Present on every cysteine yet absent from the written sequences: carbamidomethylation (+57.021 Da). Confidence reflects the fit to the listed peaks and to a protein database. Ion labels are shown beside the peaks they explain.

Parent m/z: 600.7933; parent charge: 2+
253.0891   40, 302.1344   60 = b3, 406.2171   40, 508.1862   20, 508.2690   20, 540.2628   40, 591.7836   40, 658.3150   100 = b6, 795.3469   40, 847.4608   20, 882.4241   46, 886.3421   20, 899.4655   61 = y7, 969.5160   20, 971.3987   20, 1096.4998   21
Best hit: DVSLQDPRDR 30% or DSVQIHDTTGK 15%
More than one peptide fits the precursor and some of the fragments.
Measured neutral mass: 1199.572 Da

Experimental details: Cleavage enzyme: trypsin.